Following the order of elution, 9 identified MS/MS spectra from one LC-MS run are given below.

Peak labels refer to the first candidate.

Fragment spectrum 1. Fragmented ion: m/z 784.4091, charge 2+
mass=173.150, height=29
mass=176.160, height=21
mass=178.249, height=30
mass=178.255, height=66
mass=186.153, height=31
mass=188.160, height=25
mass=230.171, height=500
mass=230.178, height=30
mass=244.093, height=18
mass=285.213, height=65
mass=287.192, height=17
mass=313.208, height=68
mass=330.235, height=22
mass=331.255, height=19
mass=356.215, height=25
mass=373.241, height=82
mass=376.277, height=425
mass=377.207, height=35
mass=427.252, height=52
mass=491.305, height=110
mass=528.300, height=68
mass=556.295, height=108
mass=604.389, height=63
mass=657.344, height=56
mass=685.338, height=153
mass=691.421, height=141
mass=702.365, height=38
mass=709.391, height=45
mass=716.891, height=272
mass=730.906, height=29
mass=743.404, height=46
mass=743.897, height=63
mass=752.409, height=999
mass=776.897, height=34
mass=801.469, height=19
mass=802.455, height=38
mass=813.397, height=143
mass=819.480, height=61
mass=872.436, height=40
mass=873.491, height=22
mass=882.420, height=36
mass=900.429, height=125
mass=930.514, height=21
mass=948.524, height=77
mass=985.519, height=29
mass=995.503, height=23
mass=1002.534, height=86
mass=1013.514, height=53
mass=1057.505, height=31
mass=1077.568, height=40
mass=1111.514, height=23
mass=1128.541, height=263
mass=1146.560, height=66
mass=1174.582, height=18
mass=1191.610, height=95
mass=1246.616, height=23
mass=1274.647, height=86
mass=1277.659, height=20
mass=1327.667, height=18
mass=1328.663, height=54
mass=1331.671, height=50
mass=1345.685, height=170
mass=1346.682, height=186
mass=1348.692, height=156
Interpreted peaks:
mz,ion
230.17,whole tag
376.28,y1
377.21,b1
427.25,b2-CH4SO
491.31,y2
556.30,b3-CH4SO
604.39,y3
685.34,b4-CH4SO
691.42,y4
752.41,precursor-CH4SO 2+
801.47,y5-H2O
802.46,y5-NH3
813.40,b5-CH4SO
819.48,y5
900.43,b6-CH4SO
930.51,y6-H2O
948.52,y6
1013.51,b7-CH4SO
1077.57,y7
1128.54,b8-CH4SO
1174.58,y8-NH3
1191.61,y8
Likeliest peptide: [+229.1629]-M[+15.9949]NEEQSIDK[+229.1629]
Reliability: 99%
Other possibilities: none in contention
Formula: C59[13C]8H112N14[15N]2O24S | Monoisotopic mass: 1566.7965 Da | Cleavages seen: 8 of 8 | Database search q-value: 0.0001 | Taxon: Desulfitobacterium hafniense

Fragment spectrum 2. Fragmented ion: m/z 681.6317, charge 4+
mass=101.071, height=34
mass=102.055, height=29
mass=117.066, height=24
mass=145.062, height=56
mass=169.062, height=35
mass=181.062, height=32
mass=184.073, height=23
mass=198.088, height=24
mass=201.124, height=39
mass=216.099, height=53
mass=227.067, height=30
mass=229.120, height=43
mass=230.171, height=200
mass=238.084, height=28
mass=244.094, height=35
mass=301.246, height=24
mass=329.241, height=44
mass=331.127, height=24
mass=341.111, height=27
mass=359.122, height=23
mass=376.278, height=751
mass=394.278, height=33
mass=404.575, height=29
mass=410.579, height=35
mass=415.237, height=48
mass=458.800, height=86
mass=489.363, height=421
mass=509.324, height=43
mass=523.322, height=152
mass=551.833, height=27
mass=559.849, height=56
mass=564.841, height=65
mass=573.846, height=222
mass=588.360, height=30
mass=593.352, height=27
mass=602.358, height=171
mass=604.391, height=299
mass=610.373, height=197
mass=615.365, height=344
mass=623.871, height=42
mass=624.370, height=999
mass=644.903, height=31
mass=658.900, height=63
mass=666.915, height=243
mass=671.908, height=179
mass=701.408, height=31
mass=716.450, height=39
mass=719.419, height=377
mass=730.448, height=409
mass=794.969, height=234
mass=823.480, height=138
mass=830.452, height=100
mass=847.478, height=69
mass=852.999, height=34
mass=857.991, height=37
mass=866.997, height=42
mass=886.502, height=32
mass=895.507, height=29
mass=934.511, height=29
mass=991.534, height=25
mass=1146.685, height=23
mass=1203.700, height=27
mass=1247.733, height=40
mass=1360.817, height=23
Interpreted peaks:
mz,ion
101.07,immonium Q
102.06,immonium E
117.07,internal GS-CO
145.06,internal GS
198.09,internal SQ-H2O
201.12,internal VE-CO
216.10,internal SQ
229.12,internal VE
230.17,whole tag
244.09,internal QD
301.25,a1
329.24,b1
331.13,internal SQD
359.12,internal QDD
376.28,y1
394.28,b3 2+
415.24,y5-H2O 2+
458.80,b4 2+
489.36,y2
523.32,b5 2+
564.84,b6-H2O 2+
573.85,b6 2+
588.36,internal TK[+229.1629]E
604.39,y3
615.37,b7-H2O 2+
624.37,b7 2+
671.91,b8-H2O 2+
701.41,y4-H2O
719.42,y4
730.45,b9 2+
794.97,b10 2+
823.48,b11 2+
830.45,y5-NH3
847.48,y5
857.99,b12-H2O 2+
867.00,b12 2+
886.50,b13-H2O 2+
895.51,b13 2+
934.51,y6
991.53,y7
1146.69,b6
1247.73,b7
1360.82,b8
Likeliest peptide: [+229.1629]-VTK[+229.1629]EETTIVEGSGSQDDIK[+229.1629]
Reliability: 99%
Other possibilities: none in contention
Formula: C108[13C]12H202N25[15N]3O42 | Monoisotopic mass: 2722.4845 Da | Cleavages seen: 17 of 18 | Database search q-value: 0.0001 | Taxon: Desulfitobacterium hafniense

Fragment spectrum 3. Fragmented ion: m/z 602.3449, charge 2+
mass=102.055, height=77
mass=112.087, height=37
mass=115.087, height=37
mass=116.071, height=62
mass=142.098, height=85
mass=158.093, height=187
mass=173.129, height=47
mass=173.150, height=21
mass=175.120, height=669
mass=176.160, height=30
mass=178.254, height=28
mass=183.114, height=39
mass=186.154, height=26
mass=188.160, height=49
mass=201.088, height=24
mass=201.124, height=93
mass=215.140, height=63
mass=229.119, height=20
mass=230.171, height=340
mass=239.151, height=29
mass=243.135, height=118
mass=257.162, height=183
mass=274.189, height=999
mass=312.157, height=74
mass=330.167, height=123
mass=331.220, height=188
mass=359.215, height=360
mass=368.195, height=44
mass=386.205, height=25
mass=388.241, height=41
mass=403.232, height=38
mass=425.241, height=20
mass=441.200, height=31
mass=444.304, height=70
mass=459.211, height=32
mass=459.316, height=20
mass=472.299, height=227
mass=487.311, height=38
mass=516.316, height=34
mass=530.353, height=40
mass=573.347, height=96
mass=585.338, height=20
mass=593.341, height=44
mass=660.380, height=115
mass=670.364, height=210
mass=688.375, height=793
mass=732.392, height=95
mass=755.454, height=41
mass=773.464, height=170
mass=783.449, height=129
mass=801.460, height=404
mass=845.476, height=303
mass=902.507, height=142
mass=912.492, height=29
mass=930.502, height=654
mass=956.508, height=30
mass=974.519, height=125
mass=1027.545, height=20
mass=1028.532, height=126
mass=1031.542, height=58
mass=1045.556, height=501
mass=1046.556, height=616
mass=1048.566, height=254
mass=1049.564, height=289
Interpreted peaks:
mz,ion
102.06,immonium E
112.09,immonium R-NH3
158.09,y1-NH3
173.13,internal SL-CO
175.12,y1
183.11,internal SL-H2O
201.12,internal SL
215.14,internal LE-CO
229.12,internal EV
230.17,whole tag
243.14,internal LE
257.16,y2-NH3
274.19,y2
312.16,internal LES-H2O
330.17,internal LES
331.22,a1
359.22,b1
386.21,y3-NH3
403.23,y3
444.30,a2
459.21,internal ESLE
472.30,b2
516.32,y4
573.35,a3
585.34,y5-H2O
593.34,precursor-H2O 2+
660.38,a4
670.36,b4-H2O
688.38,b4
732.39,y6
773.46,a5
783.45,b5-H2O
801.46,b5
845.48,y7
902.51,a6
912.49,b6-H2O
930.50,b6
Likeliest peptide: [+229.1629]-ELESLEVR
Reliability: 99%
Other possibilities: none in contention
Formula: C49[13C]4H91N12[15N]O18 | Monoisotopic mass: 1202.6710 Da | Cleavages seen: 6 of 7 | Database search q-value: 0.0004 | Taxon: Desulfitobacterium hafniense

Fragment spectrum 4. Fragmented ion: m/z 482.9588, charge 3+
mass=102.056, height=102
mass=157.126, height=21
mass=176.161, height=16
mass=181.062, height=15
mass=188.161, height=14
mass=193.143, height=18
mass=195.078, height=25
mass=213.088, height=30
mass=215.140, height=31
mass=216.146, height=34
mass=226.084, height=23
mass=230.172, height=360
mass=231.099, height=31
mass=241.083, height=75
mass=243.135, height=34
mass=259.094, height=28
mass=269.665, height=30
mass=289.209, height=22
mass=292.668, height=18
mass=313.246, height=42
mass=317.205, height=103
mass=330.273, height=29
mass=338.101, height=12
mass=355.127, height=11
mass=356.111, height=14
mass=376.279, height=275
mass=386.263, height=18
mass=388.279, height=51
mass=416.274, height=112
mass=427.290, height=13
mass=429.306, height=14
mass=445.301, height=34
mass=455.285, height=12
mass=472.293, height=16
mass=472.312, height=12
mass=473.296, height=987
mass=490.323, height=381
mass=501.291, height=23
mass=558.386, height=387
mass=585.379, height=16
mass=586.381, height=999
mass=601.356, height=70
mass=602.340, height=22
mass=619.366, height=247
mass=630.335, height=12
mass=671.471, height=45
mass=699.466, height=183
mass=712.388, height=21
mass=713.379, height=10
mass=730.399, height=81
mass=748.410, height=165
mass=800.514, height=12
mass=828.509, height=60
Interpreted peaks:
mz,ion
102.06,immonium E
215.14,internal IE-CO
230.17,whole tag
231.10,internal EE-CO
241.08,internal EE-H2O
243.14,internal IE
259.09,internal EE
289.21,a1
317.21,b1
376.28,y1
388.28,a2
416.27,b2
445.30,a3
455.29,b3-H2O
472.31,y2-H2O
473.30,b3
490.32,y2
558.39,a4
586.38,b4
601.36,y3-H2O
602.34,y3-NH3
619.37,y3
671.47,a5
699.47,b5
730.40,y4-H2O
748.41,y4
800.51,a6
828.51,b6
Likeliest peptide: [+229.1629]-SVGLIEENK[+229.1629]
Reliability: 99%
Other possibilities: none in contention
Formula: C58[13C]8H113N13[15N]2O20 | Monoisotopic mass: 1445.8495 Da | Cleavages seen: 8 of 8 | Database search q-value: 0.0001 | Taxon: Desulfitobacterium hafniense

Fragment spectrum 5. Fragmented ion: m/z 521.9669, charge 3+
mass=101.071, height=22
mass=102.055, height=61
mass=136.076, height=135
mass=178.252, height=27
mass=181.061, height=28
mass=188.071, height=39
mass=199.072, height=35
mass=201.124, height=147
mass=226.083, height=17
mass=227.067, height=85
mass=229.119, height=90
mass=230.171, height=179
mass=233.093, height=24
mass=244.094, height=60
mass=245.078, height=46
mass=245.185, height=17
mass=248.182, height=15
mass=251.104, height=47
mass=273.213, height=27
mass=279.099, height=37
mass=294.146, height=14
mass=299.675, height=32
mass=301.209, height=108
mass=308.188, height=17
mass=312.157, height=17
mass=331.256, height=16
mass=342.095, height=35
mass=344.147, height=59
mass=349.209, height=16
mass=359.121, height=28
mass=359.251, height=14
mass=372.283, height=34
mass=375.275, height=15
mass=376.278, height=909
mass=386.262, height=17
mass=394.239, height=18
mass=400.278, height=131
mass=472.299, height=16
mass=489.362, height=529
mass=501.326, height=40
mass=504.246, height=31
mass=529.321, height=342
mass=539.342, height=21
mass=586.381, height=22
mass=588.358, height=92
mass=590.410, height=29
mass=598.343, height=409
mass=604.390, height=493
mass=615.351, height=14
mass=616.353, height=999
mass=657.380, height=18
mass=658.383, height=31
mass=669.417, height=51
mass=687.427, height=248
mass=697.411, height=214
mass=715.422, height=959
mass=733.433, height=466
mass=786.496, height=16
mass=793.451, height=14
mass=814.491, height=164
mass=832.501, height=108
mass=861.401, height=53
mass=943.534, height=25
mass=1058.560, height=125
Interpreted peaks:
mz,ion
102.06,immonium E
230.17,whole tag
245.19,y2 2+
359.25,y1-NH3
376.28,y1
489.36,y2
504.25,b3
590.41,y3
861.40,b6
Likeliest peptide: [+229.1629]-GC[+57.0215]GLEDLTLK[+229.1629]
Reliability: 95%
Other possibilities: none in contention
Formula: C62[13C]8H120N14[15N]2O21S | Monoisotopic mass: 1562.8744 Da | Cleavages seen: 5 of 9 | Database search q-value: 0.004 | Taxon: Desulfitobacterium hafniense

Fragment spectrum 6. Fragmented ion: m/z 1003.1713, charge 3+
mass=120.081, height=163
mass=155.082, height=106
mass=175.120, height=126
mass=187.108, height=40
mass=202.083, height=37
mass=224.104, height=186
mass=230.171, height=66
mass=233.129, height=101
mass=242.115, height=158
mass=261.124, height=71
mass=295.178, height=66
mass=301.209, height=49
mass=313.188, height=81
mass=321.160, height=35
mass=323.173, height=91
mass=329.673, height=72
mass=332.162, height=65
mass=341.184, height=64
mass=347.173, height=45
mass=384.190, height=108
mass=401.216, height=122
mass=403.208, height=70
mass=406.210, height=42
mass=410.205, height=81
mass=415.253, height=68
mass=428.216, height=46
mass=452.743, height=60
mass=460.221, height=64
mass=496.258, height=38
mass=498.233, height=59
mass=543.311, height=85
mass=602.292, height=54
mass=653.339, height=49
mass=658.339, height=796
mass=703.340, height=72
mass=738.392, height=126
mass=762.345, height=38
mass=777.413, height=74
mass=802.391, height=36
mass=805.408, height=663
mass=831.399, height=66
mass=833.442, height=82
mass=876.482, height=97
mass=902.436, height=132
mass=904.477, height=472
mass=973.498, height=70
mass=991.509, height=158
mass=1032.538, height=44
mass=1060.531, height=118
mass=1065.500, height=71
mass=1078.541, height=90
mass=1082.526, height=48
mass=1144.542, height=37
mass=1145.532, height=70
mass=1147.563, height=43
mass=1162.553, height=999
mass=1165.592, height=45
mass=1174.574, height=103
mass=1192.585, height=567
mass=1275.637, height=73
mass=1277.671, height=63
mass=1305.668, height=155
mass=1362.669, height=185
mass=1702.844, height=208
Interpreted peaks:
mz,ion
120.08,immonium F
155.08,internal PG
175.12,y1
187.11,internal VS
202.08,internal SN
224.10,internal PGS-H2O
230.17,whole tag
233.13,internal PY-CO
242.12,internal PGS
261.12,internal PY
301.21,b1
332.16,internal PYA
341.18,internal PGSV
384.19,y3-NH3
401.22,y3
415.25,b2
428.22,internal PGSVS
460.22,internal PYAQ
498.23,y4-NH3
543.31,b3
602.29,y5
658.34,b4
703.34,y6
777.41,a5
805.41,b5
831.40,y7
876.48,a6
902.44,y8
904.48,b6
973.50,b7-H2O
991.51,b7
1060.53,b8-H2O
1065.50,y9
1078.54,b8
1144.54,y10-H2O
1145.53,y10-NH3
1162.55,y10
1174.57,b9-H2O
1192.59,b9
1275.64,y11
1277.67,a10
1305.67,b10
1362.67,y12
1702.84,y16
Likeliest peptide: [+229.1629]-ANQDFVSSNIPGSVSIPYAQTSNPER
Reliability: 99%
Other possibilities: none in contention
Formula: C127[13C]4H204N35[15N]O45 | Monoisotopic mass: 3006.4886 Da | Cleavages seen: 20 of 25 | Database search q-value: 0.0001 | Taxon: Desulfitobacterium hafniense

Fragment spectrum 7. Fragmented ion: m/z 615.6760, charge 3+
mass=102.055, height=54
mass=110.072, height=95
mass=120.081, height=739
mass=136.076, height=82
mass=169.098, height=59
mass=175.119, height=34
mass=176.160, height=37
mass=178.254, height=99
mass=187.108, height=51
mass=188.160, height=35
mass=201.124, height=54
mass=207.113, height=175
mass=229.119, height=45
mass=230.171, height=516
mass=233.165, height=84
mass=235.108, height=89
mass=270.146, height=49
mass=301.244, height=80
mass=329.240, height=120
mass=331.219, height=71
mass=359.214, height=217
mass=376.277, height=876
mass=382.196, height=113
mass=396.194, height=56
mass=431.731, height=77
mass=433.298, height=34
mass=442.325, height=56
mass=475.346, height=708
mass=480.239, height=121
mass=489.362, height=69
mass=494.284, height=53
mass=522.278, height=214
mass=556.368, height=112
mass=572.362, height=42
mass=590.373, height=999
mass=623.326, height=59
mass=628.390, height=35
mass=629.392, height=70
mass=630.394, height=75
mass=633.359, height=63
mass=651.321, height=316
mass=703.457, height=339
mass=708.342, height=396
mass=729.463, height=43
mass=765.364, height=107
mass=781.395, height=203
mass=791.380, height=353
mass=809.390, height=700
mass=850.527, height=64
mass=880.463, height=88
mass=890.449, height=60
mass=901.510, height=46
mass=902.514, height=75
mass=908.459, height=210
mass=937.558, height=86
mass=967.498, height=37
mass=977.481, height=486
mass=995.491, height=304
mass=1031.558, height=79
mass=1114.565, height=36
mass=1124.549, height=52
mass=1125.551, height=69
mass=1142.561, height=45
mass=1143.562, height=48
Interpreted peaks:
mz,ion
102.06,immonium E
120.08,immonium F
136.08,immonium Y
169.10,internal VS-H2O
187.11,internal VS
201.12,internal TV
207.11,internal SF-CO
229.12,internal ID
230.17,whole tag
235.11,internal SF
331.22,a1
359.21,b1
376.28,y1
475.35,y2
494.28,a2
522.28,b2
572.36,y3-H2O
590.37,y3
623.33,a3
651.32,b3
703.46,y4
708.34,b4
781.40,a5
791.38,b5-H2O
809.39,b5
850.53,y5
880.46,a6
890.45,b6-H2O
908.46,b6
937.56,y6
967.50,a7
977.48,b7-H2O
995.49,b7
1114.57,a8
1124.55,b8-H2O
1125.55,b8-H2O M+1
1142.56,b8
1143.56,b8 M+1
Likeliest peptide: [+229.1629]-EYEGTVSFIDVK[+229.1629]
Reliability: 99%
Other possibilities: none in contention
Formula: C79[13C]8H135N15[15N]2O26 | Monoisotopic mass: 1843.9973 Da | Cleavages seen: 11 of 11 | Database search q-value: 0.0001 | Taxon: Desulfitobacterium hafniense

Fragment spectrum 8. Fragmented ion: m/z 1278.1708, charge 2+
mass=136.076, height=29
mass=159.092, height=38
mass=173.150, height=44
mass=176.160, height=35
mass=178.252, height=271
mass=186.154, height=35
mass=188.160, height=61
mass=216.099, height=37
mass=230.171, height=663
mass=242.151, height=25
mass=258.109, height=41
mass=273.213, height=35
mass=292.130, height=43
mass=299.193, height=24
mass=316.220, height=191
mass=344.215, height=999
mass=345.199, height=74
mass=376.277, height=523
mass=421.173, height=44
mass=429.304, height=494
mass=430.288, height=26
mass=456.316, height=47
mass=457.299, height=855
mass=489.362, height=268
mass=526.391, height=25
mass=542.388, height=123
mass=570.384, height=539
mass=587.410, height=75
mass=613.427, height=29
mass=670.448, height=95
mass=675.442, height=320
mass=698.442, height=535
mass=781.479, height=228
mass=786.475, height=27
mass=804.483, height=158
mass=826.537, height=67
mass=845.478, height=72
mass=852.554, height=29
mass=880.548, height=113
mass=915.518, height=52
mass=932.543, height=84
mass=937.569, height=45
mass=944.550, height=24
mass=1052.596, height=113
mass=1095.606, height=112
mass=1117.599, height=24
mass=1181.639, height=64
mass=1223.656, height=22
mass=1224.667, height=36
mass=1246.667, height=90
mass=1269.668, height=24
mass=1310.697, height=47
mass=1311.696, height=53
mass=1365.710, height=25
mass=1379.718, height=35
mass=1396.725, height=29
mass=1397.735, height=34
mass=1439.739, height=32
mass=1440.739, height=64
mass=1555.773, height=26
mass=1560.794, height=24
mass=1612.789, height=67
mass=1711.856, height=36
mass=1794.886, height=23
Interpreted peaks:
mz,ion
136.08,immonium Y
159.09,immonium W
216.10,internal SQ
230.17,whole tag
242.15,internal IQ
258.11,internal QE
292.13,internal QY
316.22,a1
344.22,b1
376.28,y1
421.17,internal YQE
429.30,a2
457.30,b2
489.36,y2
542.39,a3
570.38,b3
670.45,a4
675.44,y3
698.44,b4
781.48,b5-CH4SO
786.48,y4-H2O
804.48,y4
845.48,b5
880.55,b6-CH4SO
915.52,y5-NH3
932.54,y5
937.57,b7-CH4SO
944.55,b6
1052.60,b8-CH4SO
1095.61,y6
1181.64,b9-CH4SO
1223.66,y7
1310.70,y8
1311.70,y8 M+1
1396.73,b11-CH4SO
1397.74,b11-CH4SO M+1
1439.74,y9
Likeliest peptide: [+229.1629]-NIIQM[+15.9949]VGDESQYQEWLK[+229.1629]
Reliability: 99%
Other possibilities: none in contention
Formula: C108[13C]8H181N25[15N]2O35S | Monoisotopic mass: 2554.3143 Da | Cleavages seen: 15 of 16 | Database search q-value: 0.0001 | Taxon: Desulfitobacterium hafniense

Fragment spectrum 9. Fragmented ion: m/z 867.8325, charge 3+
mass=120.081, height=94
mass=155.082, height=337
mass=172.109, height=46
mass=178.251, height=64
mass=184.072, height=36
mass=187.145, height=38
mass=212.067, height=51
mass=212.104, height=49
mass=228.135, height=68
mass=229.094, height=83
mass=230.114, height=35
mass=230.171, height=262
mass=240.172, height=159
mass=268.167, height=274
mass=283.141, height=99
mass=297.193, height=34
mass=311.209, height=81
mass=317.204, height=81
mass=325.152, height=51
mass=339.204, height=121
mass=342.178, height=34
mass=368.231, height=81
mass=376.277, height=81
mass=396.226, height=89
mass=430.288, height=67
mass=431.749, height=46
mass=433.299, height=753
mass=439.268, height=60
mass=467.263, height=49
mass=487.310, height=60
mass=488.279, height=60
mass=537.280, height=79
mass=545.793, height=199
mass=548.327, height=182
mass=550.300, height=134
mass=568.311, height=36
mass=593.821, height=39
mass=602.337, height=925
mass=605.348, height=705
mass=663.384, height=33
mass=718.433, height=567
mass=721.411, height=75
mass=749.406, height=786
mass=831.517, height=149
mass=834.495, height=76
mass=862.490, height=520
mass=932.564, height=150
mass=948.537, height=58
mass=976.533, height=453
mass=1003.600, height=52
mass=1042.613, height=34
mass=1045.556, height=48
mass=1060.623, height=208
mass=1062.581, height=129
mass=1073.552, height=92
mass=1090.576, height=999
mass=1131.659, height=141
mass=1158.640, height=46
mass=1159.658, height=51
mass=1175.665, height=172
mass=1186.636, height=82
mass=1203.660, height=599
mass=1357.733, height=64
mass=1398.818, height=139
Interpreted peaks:
mz,ion
120.08,immonium F
155.08,internal PG
212.10,internal GAT-H2O
228.14,internal LN
229.09,internal NN
230.11,internal GAT
230.17,whole tag
268.17,internal LPG
317.20,b1
339.20,internal PGIA
342.18,internal LNN
376.28,y1
396.23,internal PGIAG
430.29,b2
433.30,y2
467.26,internal PGIAGA
487.31,b3
548.33,y3
602.34,b4
605.35,y4
718.43,y5
721.41,a5
749.41,b5
831.52,y6
834.50,a6
862.49,b6
932.56,y7
948.54,a7
976.53,b7
1003.60,y8
1042.61,y9-H2O
1060.62,y9
1062.58,a8
1073.55,b8-NH3
1090.58,b8
1131.66,y10
1175.67,a9
1186.64,b9-NH3
1203.66,b9
1357.73,b11
1398.82,y13
Likeliest peptide: [+229.1629]-SLGDFLNNLPGIAGATILGDGK[+229.1629]
Reliability: 99%
Other possibilities: none in contention
Formula: C111[13C]8H195N27[15N]2O35 | Monoisotopic mass: 2600.4579 Da | Cleavages seen: 20 of 21 | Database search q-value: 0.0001 | Taxon: Desulfitobacterium hafniense

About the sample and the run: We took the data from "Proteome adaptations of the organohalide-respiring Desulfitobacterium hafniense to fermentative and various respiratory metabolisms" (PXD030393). The sample derives from Desulfitobacterium hafniense DCB-2. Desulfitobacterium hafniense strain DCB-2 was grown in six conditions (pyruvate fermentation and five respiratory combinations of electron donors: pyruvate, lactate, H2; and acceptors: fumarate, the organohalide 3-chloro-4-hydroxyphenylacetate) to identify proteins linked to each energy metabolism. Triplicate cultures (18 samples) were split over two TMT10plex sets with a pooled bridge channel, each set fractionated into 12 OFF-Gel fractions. Experimental condition: strain: DCB-2; material: cells; extract: OFF-Gel peptide fraction; fraction: 01. Proteins were digested with trypsin. Spectra from Orbitrap Fusion Lumos, fragmentation method HCD.